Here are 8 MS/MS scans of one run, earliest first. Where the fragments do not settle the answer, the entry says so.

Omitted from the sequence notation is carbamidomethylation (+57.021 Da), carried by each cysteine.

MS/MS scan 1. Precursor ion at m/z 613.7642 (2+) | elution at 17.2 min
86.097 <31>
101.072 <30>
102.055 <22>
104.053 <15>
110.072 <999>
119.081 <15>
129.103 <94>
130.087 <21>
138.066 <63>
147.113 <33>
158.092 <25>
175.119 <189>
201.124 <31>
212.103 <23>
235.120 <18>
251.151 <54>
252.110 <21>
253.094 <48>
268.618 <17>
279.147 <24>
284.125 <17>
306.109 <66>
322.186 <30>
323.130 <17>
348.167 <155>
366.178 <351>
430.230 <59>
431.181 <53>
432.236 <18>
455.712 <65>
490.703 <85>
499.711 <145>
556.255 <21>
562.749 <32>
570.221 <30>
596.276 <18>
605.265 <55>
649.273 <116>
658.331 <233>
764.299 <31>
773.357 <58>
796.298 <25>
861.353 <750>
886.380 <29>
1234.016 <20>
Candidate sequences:
  DLHPDMNGGDR | high, 95%
Identified fragments: y1 +R (175.119), y6 (649.273), y7 +D (764.299), y8 +P (861.353), y8^2 (431.181), y9^2 +H (499.711), y10^2 +L (556.255), b3 +DLH (366.178), y1-NH3 (158.092), y9-H2O^2 (490.703), b3-H2O (348.167), a2 (201.124), internal HP (235.120), internal LH (251.151), Imm-L/I (86.097), Imm-M (104.053), Imm-H (110.072)

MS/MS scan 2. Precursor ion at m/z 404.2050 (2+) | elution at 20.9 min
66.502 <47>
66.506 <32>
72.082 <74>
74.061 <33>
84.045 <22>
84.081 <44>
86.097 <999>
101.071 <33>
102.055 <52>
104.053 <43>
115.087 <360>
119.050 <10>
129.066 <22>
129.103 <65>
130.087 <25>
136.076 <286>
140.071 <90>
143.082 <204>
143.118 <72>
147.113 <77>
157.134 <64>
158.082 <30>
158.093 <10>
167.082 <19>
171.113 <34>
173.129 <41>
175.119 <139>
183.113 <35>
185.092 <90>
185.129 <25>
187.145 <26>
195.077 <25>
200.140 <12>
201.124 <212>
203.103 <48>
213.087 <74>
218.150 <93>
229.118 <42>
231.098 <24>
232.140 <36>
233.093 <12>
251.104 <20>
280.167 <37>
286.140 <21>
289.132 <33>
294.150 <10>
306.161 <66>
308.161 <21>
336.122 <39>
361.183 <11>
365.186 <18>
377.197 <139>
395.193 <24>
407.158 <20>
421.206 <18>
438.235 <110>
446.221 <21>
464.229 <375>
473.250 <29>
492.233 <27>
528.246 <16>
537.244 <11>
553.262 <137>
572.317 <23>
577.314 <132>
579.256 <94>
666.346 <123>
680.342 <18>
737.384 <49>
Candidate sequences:
  ETLSAMR | high, 90%
Identified fragments: y1 +R (175.119), y2 +M (306.161), y3 +A (377.197), y4 +S (464.229), y5 +L (577.314), b2 +ET (231.098), y1-NH3 (158.093), y2-NH3 (289.132), y4-H2O (446.221), b2-H2O (213.087), a1 (102.055), a2 (203.103), internal LS-CO (173.129), internal LS-H2O (183.113), internal LS (201.124), Imm-T (74.061), Imm-E-H2O (84.045), Imm-L/I (86.097), Imm-M (104.053)
Looks chimeric with: AALDGYAK [z=2] - b2 (143.082), y1 (147.113), y2 (218.150), y4 (438.235), y5 (553.262), y6 (666.346), y7 (737.384)

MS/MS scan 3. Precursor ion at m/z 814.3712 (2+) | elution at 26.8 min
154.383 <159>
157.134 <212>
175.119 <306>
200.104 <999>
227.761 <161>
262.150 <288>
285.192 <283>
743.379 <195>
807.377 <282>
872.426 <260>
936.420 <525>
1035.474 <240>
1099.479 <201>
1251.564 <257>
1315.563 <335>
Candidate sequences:
  AGAIDTYEAQM(ox)AQSR | high, 90%
Identified fragments: y1 +R (175.119), y2 +S (262.150), y7 (807.377), y8 +E (936.420), y9 +Y (1099.479), y11 +DT (1315.563), b3 +AGA (200.104), y7-CH4SO (743.379), y8-CH4SO (872.426), y11-CH4SO (1251.564)

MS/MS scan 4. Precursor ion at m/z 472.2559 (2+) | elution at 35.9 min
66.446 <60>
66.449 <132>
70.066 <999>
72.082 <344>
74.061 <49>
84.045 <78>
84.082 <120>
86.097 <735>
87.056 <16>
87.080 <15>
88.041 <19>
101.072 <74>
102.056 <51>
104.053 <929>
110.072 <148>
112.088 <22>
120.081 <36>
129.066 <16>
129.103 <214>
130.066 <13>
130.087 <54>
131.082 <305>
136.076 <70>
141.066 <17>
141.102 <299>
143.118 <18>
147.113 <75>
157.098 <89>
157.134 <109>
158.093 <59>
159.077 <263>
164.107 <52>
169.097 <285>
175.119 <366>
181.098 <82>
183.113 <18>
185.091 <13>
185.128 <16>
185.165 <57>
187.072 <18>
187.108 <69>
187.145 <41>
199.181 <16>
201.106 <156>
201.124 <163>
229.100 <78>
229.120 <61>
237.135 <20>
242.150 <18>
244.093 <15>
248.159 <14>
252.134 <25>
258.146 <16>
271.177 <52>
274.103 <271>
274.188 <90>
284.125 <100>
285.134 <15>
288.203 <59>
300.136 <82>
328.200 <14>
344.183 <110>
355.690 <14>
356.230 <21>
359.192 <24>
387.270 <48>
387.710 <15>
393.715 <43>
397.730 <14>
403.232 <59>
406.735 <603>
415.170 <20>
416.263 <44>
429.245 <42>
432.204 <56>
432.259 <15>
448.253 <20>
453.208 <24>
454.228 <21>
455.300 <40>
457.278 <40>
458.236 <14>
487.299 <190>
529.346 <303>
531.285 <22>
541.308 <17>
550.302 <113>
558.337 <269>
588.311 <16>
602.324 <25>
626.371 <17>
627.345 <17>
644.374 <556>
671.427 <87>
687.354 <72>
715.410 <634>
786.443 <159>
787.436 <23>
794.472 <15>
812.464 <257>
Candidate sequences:
  DARNAQIR | low, 55%
Identified fragments: y1 +R (175.119), y2 +I (288.203), y3 +Q (416.263), y4 +A (487.299), b2 +DA (187.072), y1-NH3 (158.093), y2-NH3 (271.177), a1 (88.041), a2 (159.077), Imm-Q-NH3 (84.045), Imm-L/I (86.097), Imm-N (87.056), Imm-Q (101.072), Imm-R-NH3 (112.088)

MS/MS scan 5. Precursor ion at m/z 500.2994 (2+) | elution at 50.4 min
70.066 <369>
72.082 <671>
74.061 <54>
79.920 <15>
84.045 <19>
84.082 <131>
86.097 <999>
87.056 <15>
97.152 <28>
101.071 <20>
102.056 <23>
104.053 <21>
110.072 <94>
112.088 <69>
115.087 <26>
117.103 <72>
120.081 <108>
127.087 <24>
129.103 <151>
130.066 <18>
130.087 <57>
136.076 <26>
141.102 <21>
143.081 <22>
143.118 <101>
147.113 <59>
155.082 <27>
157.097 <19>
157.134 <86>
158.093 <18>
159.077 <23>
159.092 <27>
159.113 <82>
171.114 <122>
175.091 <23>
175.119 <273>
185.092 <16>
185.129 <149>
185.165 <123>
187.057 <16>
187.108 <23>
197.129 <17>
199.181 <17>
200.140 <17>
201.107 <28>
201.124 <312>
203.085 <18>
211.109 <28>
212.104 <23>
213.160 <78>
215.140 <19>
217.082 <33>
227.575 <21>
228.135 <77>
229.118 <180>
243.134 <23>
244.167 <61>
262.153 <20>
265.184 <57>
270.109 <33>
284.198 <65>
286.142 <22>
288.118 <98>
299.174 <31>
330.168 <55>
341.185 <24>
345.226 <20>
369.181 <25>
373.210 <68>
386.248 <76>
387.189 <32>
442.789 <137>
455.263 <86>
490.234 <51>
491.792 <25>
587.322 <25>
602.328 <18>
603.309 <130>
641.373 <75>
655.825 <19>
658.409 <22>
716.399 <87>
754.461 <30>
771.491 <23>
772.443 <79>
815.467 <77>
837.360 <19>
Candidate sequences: unknown

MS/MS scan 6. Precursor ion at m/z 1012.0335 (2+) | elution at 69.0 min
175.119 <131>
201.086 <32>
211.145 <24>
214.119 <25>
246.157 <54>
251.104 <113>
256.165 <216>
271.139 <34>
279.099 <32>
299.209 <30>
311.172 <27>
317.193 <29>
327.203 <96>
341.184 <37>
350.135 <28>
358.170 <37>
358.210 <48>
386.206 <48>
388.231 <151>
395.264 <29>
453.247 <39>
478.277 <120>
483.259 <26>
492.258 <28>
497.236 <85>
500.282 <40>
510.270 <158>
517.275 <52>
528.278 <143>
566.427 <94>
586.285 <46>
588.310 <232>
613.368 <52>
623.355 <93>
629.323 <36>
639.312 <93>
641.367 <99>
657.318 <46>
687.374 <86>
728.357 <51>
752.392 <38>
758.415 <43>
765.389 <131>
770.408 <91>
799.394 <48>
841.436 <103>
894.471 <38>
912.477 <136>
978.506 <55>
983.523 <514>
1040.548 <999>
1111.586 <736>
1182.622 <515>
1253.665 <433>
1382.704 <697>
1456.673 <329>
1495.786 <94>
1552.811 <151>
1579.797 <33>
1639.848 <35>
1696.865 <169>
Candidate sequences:
  AALAGSGIEAAAGPQAVAEAAAR | high, 90%
Identified fragments: y1 +R (175.119), y2 +A (246.157), y3 +A (317.193), y4 +A (388.231), y5 +E (517.275), y6 +A (588.310), y7 +V (687.374), y8 +A (758.415), y12 (1111.586), y13 +A (1182.622), y14 +A (1253.665), y15 +E (1382.704), y16 +I (1495.786), y17 +G (1552.811), y18 +S (1639.848), y19 +G (1696.865), b3 +AAL (256.165), b4 +A (327.203), b7 +GSG (528.278), b8 +I (641.367), b9 +E (770.408), b10 +A (841.436), b11 +A (912.477), b12 +A (983.523), b13 +G (1040.548), b6-H2O (453.247), b7-H2O (510.270), b8-H2O (623.355), b9-H2O (752.392), b11-H2O (894.471), a4 (299.209), a7 (500.282), a8 (613.368), internal EA (201.086), internal AAA (214.119), internal AAAG (271.139)

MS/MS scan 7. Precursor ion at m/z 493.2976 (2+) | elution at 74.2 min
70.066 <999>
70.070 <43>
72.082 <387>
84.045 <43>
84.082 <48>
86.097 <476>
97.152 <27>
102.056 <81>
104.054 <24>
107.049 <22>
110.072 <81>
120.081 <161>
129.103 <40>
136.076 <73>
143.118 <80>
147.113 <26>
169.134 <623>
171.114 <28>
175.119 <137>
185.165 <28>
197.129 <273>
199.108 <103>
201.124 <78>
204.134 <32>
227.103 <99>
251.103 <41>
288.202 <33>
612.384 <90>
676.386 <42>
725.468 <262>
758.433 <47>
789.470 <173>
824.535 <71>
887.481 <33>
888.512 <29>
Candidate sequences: no reliable match

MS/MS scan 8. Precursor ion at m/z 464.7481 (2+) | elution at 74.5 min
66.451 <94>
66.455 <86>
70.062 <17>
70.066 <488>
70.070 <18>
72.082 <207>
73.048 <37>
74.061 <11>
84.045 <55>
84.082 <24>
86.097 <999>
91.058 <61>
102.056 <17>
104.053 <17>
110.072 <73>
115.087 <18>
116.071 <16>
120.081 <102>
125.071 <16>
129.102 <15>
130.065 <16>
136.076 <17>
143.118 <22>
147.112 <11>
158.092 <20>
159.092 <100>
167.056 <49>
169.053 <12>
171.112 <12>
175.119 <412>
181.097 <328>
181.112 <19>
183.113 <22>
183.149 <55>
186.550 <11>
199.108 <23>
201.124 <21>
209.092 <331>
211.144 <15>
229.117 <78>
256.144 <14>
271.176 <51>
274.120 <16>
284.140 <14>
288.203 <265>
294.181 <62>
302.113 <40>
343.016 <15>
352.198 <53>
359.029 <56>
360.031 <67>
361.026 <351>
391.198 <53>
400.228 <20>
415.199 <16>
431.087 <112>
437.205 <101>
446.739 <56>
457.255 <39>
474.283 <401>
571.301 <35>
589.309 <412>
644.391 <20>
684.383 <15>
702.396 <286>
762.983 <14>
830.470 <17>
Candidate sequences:
  EPLDWLR | very high, 98%
Identified fragments: y1 +R (175.119), y2 +L (288.203), y3 +W (474.283), y4 +D (589.309), y5 +L (702.396), y6^2 +P (400.228), y1-NH3 (158.092), y2-NH3 (271.176), y3-NH3 (457.255), y4-H2O (571.301), y5-H2O (684.383), b2-H2O (209.092), b4-H2O (437.205), a1 (102.056), a2 (199.108), internal PL-CO (183.149), internal LD-CO (201.124), internal PL (211.144), internal LD (229.117), internal DW-CO (274.120), internal DW (302.113), internal LDW (415.199), Imm-P (70.066), Imm-E-H2O (84.045), Imm-L/I (86.097), Imm-W (159.092)

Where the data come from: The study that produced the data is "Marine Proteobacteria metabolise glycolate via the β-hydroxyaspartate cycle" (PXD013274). Taxon: Paracoccus denitrificans PD1222. Proteolytic enzyme: trypsin. The instrument in this experiment was Q Exactive.